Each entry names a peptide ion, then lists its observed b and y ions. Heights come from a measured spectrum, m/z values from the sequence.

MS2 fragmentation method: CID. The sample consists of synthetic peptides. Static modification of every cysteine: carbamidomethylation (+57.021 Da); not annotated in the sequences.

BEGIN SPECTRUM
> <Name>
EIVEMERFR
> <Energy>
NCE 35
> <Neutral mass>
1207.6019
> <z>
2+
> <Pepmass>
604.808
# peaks
m/z: 175.12; Int: 8 y(1),
m/z: 243.13; Int: 21 b(2),
m/z: 304.17; Int: 4 y(4)^2+,
m/z: 322.19; Int: 29 y(2),
m/z: 342.20; Int: 10 b(3),
m/z: 369.69; Int: 52 y(5)^2+,
m/z: 434.21; Int: 12 y(6)^2+,
m/z: 444.22; Int: 4 b(7)^2+,
m/z: 471.24; Int: 11 b(4),
m/z: 478.29; Int: 66 y(3),
m/z: 483.74; Int: 25 y(7)^2+,
m/z: 517.75; Int: 5 b(8)^2+,
m/z: 540.29; Int: 100 y(8)^2+,
m/z: 731.33; Int: 13 b(6),
m/z: 738.37; Int: 13 y(5),
m/z: 867.41; Int: 9 y(6),
m/z: 887.43; Int: 14 b(7),
m/z: 966.48; Int: 7 y(7),
m/z: 1034.50; Int: 25 b(8),
m/z: 1079.57; Int: 1 y(8)
END SPECTRUM

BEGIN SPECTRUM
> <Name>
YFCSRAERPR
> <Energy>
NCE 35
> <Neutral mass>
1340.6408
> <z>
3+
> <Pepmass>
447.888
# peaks
m/z: 175.12; Int: 5 y(1),
m/z: 214.64; Int: 6 y(3)^2+,
m/z: 272.17; Int: 9 y(2),
m/z: 279.16; Int: 1 y(4)^2+,
m/z: 311.14; Int: 8 b(2),
m/z: 314.68; Int: 5 y(5)^2+,
m/z: 357.66; Int: 1 b(5)^2+,
m/z: 428.27; Int: 19 y(3),
m/z: 436.25; Int: 29 y(7)^2+,
m/z: 457.69; Int: 1 b(7)^2+,
m/z: 471.17; Int: 5 b(3),
m/z: 516.26; Int: 100 y(8)^2+,
m/z: 535.75; Int: 9 b(8)^2+,
m/z: 557.32; Int: 2 y(4),
m/z: 558.20; Int: 1 b(4),
m/z: 584.27; Int: 7 b(9)^2+,
m/z: 589.80; Int: 79 y(9)^2+,
m/z: 628.35; Int: 3 y(5),
m/z: 714.30; Int: 1 b(5),
m/z: 784.45; Int: 1 y(6),
m/z: 785.34; Int: 1 b(6),
m/z: 914.38; Int: 4 b(7)
END SPECTRUM

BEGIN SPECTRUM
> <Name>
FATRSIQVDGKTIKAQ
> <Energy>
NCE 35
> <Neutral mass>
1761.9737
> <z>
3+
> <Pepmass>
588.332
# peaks
m/z: 218.11; Int: 10 y(2),
m/z: 219.11; Int: 5 b(2),
m/z: 230.15; Int: 1 y(4)^2+,
m/z: 280.67; Int: 2 y(5)^2+,
m/z: 282.15; Int: 2 b(5)^2+,
m/z: 320.16; Int: 3 b(3),
m/z: 338.69; Int: 1 b(6)^2+,
m/z: 344.72; Int: 8 y(6)^2+,
m/z: 346.21; Int: 15 y(3),
m/z: 373.23; Int: 87 y(7)^2+,
m/z: 402.72; Int: 11 b(7)^2+,
m/z: 430.75; Int: 17 y(8)^2+,
m/z: 452.26; Int: 6 b(8)^2+,
m/z: 459.29; Int: 26 y(4),
m/z: 476.26; Int: 9 b(4),
m/z: 480.28; Int: 20 y(9)^2+,
m/z: 509.77; Int: 10 b(9)^2+,
m/z: 538.28; Int: 9 b(10)^2+,
m/z: 544.31; Int: 19 y(10)^2+,
m/z: 560.34; Int: 92 y(5),
m/z: 563.29; Int: 12 b(5),
m/z: 602.33; Int: 2 b(11)^2+,
m/z: 644.37; Int: 17 y(12)^2+,
m/z: 652.85; Int: 31 b(12)^2+,
m/z: 676.38; Int: 31 b(6),
m/z: 688.44; Int: 11 y(6),
m/z: 709.39; Int: 23 b(13)^2+,
m/z: 722.42; Int: 5 y(13)^2+,
m/z: 745.46; Int: 30 y(7),
m/z: 772.94; Int: 13 y(14)^2+,
m/z: 773.44; Int: 72 b(14)^2+,
m/z: 804.44; Int: 40 b(7),
m/z: 808.96; Int: 100 b(15)^2+,
m/z: 860.48; Int: 29 y(8),
m/z: 903.50; Int: 31 b(8),
m/z: 959.55; Int: 11 y(9),
m/z: 1018.53; Int: 95 b(9),
m/z: 1075.55; Int: 15 b(10),
m/z: 1087.61; Int: 1 y(10),
m/z: 1200.69; Int: 1 y(11),
m/z: 1203.65; Int: 3 b(11),
m/z: 1287.73; Int: 1 y(12)
END SPECTRUM

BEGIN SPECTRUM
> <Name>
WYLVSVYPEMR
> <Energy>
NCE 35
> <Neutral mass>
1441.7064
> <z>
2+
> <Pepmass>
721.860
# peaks
m/z: 306.16; Int: 4 y(2),
m/z: 348.16; Int: 1 y(5)^2+,
m/z: 350.15; Int: 23 b(2),
m/z: 435.20; Int: 1 y(3),
m/z: 441.21; Int: 1 y(7)^2+,
m/z: 463.23; Int: 31 b(3),
m/z: 532.25; Int: 45 y(4),
m/z: 547.29; Int: 3 y(9)^2+,
m/z: 562.30; Int: 30 b(4),
m/z: 628.82; Int: 1 y(10)^2+,
m/z: 649.33; Int: 8 b(5),
m/z: 695.32; Int: 78 y(5),
m/z: 748.40; Int: 16 b(6),
m/z: 794.39; Int: 29 y(6),
m/z: 881.42; Int: 100 y(7),
m/z: 911.47; Int: 9 b(7),
m/z: 980.49; Int: 40 y(8),
m/z: 1008.52; Int: 1 b(8),
m/z: 1093.57; Int: 40 y(9),
m/z: 1137.56; Int: 2 b(9),
m/z: 1256.63; Int: 2 y(10),
m/z: 1268.60; Int: 1 b(10)
END SPECTRUM

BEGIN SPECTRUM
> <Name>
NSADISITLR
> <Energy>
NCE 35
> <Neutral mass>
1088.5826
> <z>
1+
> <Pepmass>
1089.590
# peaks
m/z: 388.15; Int: 1 b(4),
m/z: 389.25; Int: 2 y(3),
m/z: 501.23; Int: 1 b(5),
m/z: 502.33; Int: 1 y(4),
m/z: 588.26; Int: 1 b(6),
m/z: 589.37; Int: 4 y(5),
m/z: 701.35; Int: 1 b(7),
m/z: 702.45; Int: 100 y(6),
m/z: 802.39; Int: 1 b(8),
m/z: 817.48; Int: 5 y(7),
m/z: 888.51; Int: 2 y(8),
m/z: 915.48; Int: 1 b(9),
m/z: 975.55; Int: 2 y(9)
END SPECTRUM

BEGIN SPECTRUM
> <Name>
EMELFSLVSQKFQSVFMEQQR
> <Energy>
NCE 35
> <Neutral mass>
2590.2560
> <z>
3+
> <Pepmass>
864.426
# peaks
m/z: 261.09; Int: 1 b(2),
m/z: 280.64; Int: 1 y(4)^2+,
m/z: 303.18; Int: 5 y(2),
m/z: 346.16; Int: 1 y(5)^2+,
m/z: 390.13; Int: 3 b(3),
m/z: 419.70; Int: 3 y(6)^2+,
m/z: 431.24; Int: 12 y(3),
m/z: 469.23; Int: 2 y(7)^2+,
m/z: 503.22; Int: 3 b(4),
m/z: 512.75; Int: 2 y(8)^2+,
m/z: 560.28; Int: 33 y(4),
m/z: 576.78; Int: 4 y(9)^2+,
m/z: 646.83; Int: 3 b(11)^2+,
m/z: 650.29; Int: 9 b(5),
m/z: 650.31; Int: 9 y(10)^2+,
m/z: 691.32; Int: 42 y(5),
m/z: 714.36; Int: 14 y(11)^2+,
m/z: 720.37; Int: 8 b(12)^2+,
m/z: 737.32; Int: 4 b(6),
m/z: 778.39; Int: 14 y(12)^2+,
m/z: 784.39; Int: 35 b(13)^2+,
m/z: 821.90; Int: 56 y(13)^2+,
m/z: 827.91; Int: 14 b(14)^2+,
m/z: 838.39; Int: 100 y(6),
m/z: 850.40; Int: 11 b(7),
m/z: 871.44; Int: 1 y(14)^2+,
m/z: 877.45; Int: 7 b(15)^2+,
m/z: 927.98; Int: 16 y(15)^2+,
m/z: 937.46; Int: 15 y(7),
m/z: 949.47; Int: 18 b(8),
m/z: 950.98; Int: 18 b(16)^2+,
m/z: 971.50; Int: 33 y(16)^2+,
m/z: 1016.50; Int: 11 b(17)^2+,
m/z: 1024.49; Int: 29 y(8),
m/z: 1036.50; Int: 11 b(9),
m/z: 1045.03; Int: 24 y(17)^2+,
m/z: 1081.02; Int: 13 b(18)^2+,
m/z: 1101.57; Int: 15 y(18)^2+,
m/z: 1145.05; Int: 9 b(19)^2+,
m/z: 1152.55; Int: 23 y(9),
m/z: 1164.56; Int: 4 b(10),
m/z: 1166.09; Int: 10 y(19)^2+,
m/z: 1209.08; Int: 16 b(20)^2+,
m/z: 1231.61; Int: 1 y(20)^2+,
m/z: 1292.66; Int: 4 b(11),
m/z: 1299.61; Int: 6 y(10),
m/z: 1427.71; Int: 1 y(11),
m/z: 1439.72; Int: 4 b(12),
m/z: 1555.77; Int: 1 y(12),
m/z: 1567.78; Int: 2 b(13),
m/z: 1654.81; Int: 1 b(14),
m/z: 1753.88; Int: 3 b(15),
m/z: 1900.95; Int: 1 b(16)
END SPECTRUM

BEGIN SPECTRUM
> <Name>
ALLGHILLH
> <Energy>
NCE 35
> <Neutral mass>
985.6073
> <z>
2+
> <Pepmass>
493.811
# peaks
m/z: 156.08; Int: 25 y(1),
m/z: 185.13; Int: 13 b(2),
m/z: 248.17; Int: 1 y(4)^2+,
m/z: 269.16; Int: 10 y(2),
m/z: 298.21; Int: 5 b(3),
m/z: 303.19; Int: 3 b(6)^2+,
m/z: 316.70; Int: 13 y(5)^2+,
m/z: 345.21; Int: 9 y(6)^2+,
m/z: 355.23; Int: 4 b(4),
m/z: 382.24; Int: 9 y(3),
m/z: 401.75; Int: 100 y(7)^2+,
m/z: 416.28; Int: 3 b(8)^2+,
m/z: 458.29; Int: 18 y(8)^2+,
m/z: 605.38; Int: 9 b(6),
m/z: 632.39; Int: 13 y(5),
m/z: 689.41; Int: 42 y(6),
m/z: 718.46; Int: 16 b(7),
m/z: 802.49; Int: 32 y(7),
m/z: 831.55; Int: 43 b(8)
END SPECTRUM

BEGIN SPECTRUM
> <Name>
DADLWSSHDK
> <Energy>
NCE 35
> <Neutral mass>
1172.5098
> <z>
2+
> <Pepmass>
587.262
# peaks
m/z: 187.07; Int: 9 b(2),
m/z: 262.14; Int: 7 y(2),
m/z: 287.14; Int: 1 y(5)^2+,
m/z: 302.10; Int: 50 b(3),
m/z: 380.17; Int: 3 y(6)^2+,
m/z: 399.20; Int: 5 y(3),
m/z: 415.18; Int: 16 b(4),
m/z: 436.72; Int: 15 y(7)^2+,
m/z: 456.70; Int: 1 b(8)^2+,
m/z: 486.23; Int: 17 y(4),
m/z: 494.23; Int: 32 y(8)^2+,
m/z: 514.21; Int: 1 b(9)^2+,
m/z: 529.75; Int: 24 y(9)^2+,
m/z: 573.26; Int: 73 y(5),
m/z: 601.26; Int: 10 b(5),
m/z: 688.29; Int: 4 b(6),
m/z: 759.34; Int: 100 y(6),
m/z: 775.33; Int: 1 b(7),
m/z: 872.43; Int: 24 y(7),
m/z: 912.38; Int: 6 b(8),
m/z: 987.45; Int: 14 y(8),
m/z: 1027.41; Int: 8 b(9),
m/z: 1058.49; Int: 1 y(9)
END SPECTRUM

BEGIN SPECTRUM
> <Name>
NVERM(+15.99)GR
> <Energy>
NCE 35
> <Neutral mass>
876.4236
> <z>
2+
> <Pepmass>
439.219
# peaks
m/z: 175.12; Int: 12 y(1),
m/z: 214.12; Int: 20 b(2),
m/z: 232.14; Int: 10 y(2),
m/z: 250.13; Int: 1 b(4)^2+,
m/z: 268.14; Int: 100 y(4)^2+,
m/z: 323.65; Int: 5 b(5)^2+,
m/z: 332.66; Int: 12 y(5)^2+,
m/z: 343.16; Int: 22 b(3),
m/z: 352.16; Int: 5 b(6)^2+,
m/z: 379.18; Int: 15 y(3),
m/z: 382.20; Int: 21 y(6)^2+,
m/z: 499.26; Int: 13 b(4),
m/z: 535.28; Int: 12 y(4),
m/z: 646.30; Int: 9 b(5),
m/z: 664.32; Int: 9 y(5),
m/z: 703.32; Int: 14 b(6),
m/z: 763.39; Int: 4 y(6)
END SPECTRUM

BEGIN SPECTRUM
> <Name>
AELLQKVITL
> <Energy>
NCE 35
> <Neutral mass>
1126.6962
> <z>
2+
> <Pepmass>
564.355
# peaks
m/z: 201.09; Int: 8 b(2),
m/z: 233.15; Int: 51 y(2),
m/z: 287.20; Int: 1 y(5)^2+,
m/z: 314.17; Int: 18 b(3),
m/z: 342.21; Int: 1 b(6)^2+,
m/z: 346.23; Int: 9 y(3),
m/z: 351.23; Int: 1 y(6)^2+,
m/z: 391.74; Int: 3 b(7)^2+,
m/z: 407.77; Int: 1 y(7)^2+,
m/z: 427.26; Int: 16 b(4),
m/z: 445.30; Int: 2 y(4),
m/z: 448.28; Int: 7 b(8)^2+,
m/z: 464.32; Int: 18 y(8)^2+,
m/z: 498.81; Int: 51 b(9)^2+,
m/z: 528.84; Int: 2 y(9)^2+,
m/z: 555.31; Int: 42 b(5),
m/z: 573.40; Int: 17 y(5),
m/z: 683.41; Int: 7 b(6),
m/z: 701.46; Int: 34 y(6),
m/z: 782.48; Int: 24 b(7),
m/z: 814.54; Int: 17 y(7),
m/z: 895.56; Int: 100 b(8),
m/z: 927.62; Int: 11 y(8),
m/z: 996.61; Int: 8 b(9),
m/z: 1056.67; Int: 1 y(9)
END SPECTRUM

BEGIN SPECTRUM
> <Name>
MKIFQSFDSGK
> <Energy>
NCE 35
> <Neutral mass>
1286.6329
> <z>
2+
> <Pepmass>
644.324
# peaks
m/z: 204.13; Int: 2 y(2),
m/z: 260.14; Int: 18 b(2),
m/z: 277.13; Int: 1 y(5)^2+,
m/z: 291.17; Int: 24 y(3),
m/z: 320.65; Int: 1 y(6)^2+,
m/z: 368.20; Int: 1 b(6)^2+,
m/z: 373.23; Int: 25 b(3),
m/z: 406.19; Int: 5 y(4),
m/z: 458.21; Int: 1 y(8)^2+,
m/z: 514.76; Int: 1 y(9)^2+,
m/z: 520.30; Int: 11 b(4),
m/z: 553.26; Int: 7 y(5),
m/z: 571.27; Int: 1 b(10)^2+,
m/z: 578.80; Int: 17 y(10)^2+,
m/z: 640.29; Int: 2 y(6),
m/z: 648.35; Int: 1 b(5),
m/z: 735.39; Int: 2 b(6),
m/z: 768.35; Int: 18 y(7),
m/z: 882.45; Int: 5 b(7),
m/z: 915.42; Int: 85 y(8),
m/z: 997.48; Int: 39 b(8),
m/z: 1028.50; Int: 100 y(9),
m/z: 1084.51; Int: 3 b(9),
m/z: 1141.53; Int: 3 b(10),
m/z: 1156.60; Int: 3 y(10)
END SPECTRUM

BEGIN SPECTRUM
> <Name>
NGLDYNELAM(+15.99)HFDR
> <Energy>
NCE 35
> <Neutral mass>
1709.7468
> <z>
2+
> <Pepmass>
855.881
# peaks
m/z: 285.16; Int: 10 b(3),
m/z: 290.15; Int: 9 y(2),
m/z: 400.18; Int: 14 b(4),
m/z: 437.21; Int: 29 y(3),
m/z: 453.22; Int: 1 y(7)^2+,
m/z: 563.25; Int: 7 b(5),
m/z: 574.27; Int: 81 y(4),
m/z: 656.29; Int: 65 y(10)^2+,
m/z: 677.29; Int: 6 b(6),
m/z: 711.31; Int: 1 b(12)^2+,
m/z: 713.81; Int: 54 y(11)^2+,
m/z: 721.31; Int: 60 y(5),
m/z: 768.82; Int: 2 b(13)^2+,
m/z: 770.35; Int: 30 y(12)^2+,
m/z: 792.35; Int: 100 y(6),
m/z: 798.86; Int: 25 y(13)^2+,
m/z: 806.33; Int: 41 b(7),
m/z: 905.43; Int: 67 y(7),
m/z: 919.42; Int: 9 b(8),
m/z: 990.45; Int: 11 b(9),
m/z: 1034.47; Int: 43 y(8),
m/z: 1137.49; Int: 11 b(10),
m/z: 1148.52; Int: 62 y(9),
m/z: 1274.55; Int: 15 b(11),
m/z: 1311.58; Int: 39 y(10),
m/z: 1421.62; Int: 11 b(12),
m/z: 1426.61; Int: 41 y(11),
m/z: 1536.64; Int: 18 b(13),
m/z: 1539.69; Int: 1 y(12),
m/z: 1596.71; Int: 1 y(13)
END SPECTRUM

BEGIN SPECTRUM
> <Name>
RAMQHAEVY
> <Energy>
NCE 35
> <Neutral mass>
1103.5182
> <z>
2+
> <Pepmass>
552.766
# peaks
m/z: 182.08; Int: 3 y(1),
m/z: 228.15; Int: 1 b(2),
m/z: 244.13; Int: 1 b(4)^2+,
m/z: 281.15; Int: 5 y(2),
m/z: 312.66; Int: 5 b(5)^2+,
m/z: 348.17; Int: 9 b(6)^2+,
m/z: 359.19; Int: 1 b(3),
m/z: 373.68; Int: 1 y(6)^2+,
m/z: 410.19; Int: 1 y(3),
m/z: 412.70; Int: 95 b(7)^2+,
m/z: 439.20; Int: 1 y(7)^2+,
m/z: 462.23; Int: 100 b(8)^2+,
m/z: 481.23; Int: 1 y(4),
m/z: 487.24; Int: 5 b(4),
m/z: 618.29; Int: 2 y(5),
m/z: 624.30; Int: 9 b(5),
m/z: 695.34; Int: 9 b(6),
m/z: 746.35; Int: 1 y(6),
m/z: 824.38; Int: 11 b(7),
m/z: 877.39; Int: 1 y(7),
m/z: 923.45; Int: 1 b(8),
m/z: 948.42; Int: 1 y(8)
END SPECTRUM

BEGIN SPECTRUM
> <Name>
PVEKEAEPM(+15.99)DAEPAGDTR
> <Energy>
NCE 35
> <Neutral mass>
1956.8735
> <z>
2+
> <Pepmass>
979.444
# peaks
m/z: 276.17; Int: 8 y(2),
m/z: 326.17; Int: 5 b(3),
m/z: 391.19; Int: 1 y(3),
m/z: 448.22; Int: 2 y(4),
m/z: 454.27; Int: 8 b(4),
m/z: 466.21; Int: 1 y(9)^2+,
m/z: 514.24; Int: 1 b(9)^2+,
m/z: 519.25; Int: 1 y(5),
m/z: 583.31; Int: 8 b(5),
m/z: 588.25; Int: 1 y(11)^2+,
m/z: 607.27; Int: 1 b(11)^2+,
m/z: 616.30; Int: 53 y(6),
m/z: 654.35; Int: 13 b(6),
m/z: 688.29; Int: 1 y(13)^2+,
m/z: 720.32; Int: 1 b(13)^2+,
m/z: 745.35; Int: 8 y(7),
m/z: 783.39; Int: 77 b(7),
m/z: 784.35; Int: 37 b(15)^2+,
m/z: 816.38; Int: 66 y(8),
m/z: 880.44; Int: 1 b(8),
m/z: 881.38; Int: 11 y(16)^2+,
m/z: 892.39; Int: 1 b(17)^2+,
m/z: 931.41; Int: 8 y(9),
m/z: 1027.48; Int: 2 b(9),
m/z: 1078.45; Int: 10 y(10),
m/z: 1142.50; Int: 35 b(10),
m/z: 1175.50; Int: 100 y(11),
m/z: 1213.54; Int: 6 b(11),
m/z: 1304.54; Int: 15 y(12),
m/z: 1342.58; Int: 29 b(12),
m/z: 1375.58; Int: 17 y(13),
m/z: 1439.64; Int: 1 b(13),
m/z: 1504.62; Int: 9 y(14),
m/z: 1510.67; Int: 3 b(14),
m/z: 1567.69; Int: 1 b(15),
m/z: 1632.72; Int: 1 y(15),
m/z: 1682.72; Int: 32 b(16),
m/z: 1761.76; Int: 1 y(16),
m/z: 1783.77; Int: 1 b(17)
END SPECTRUM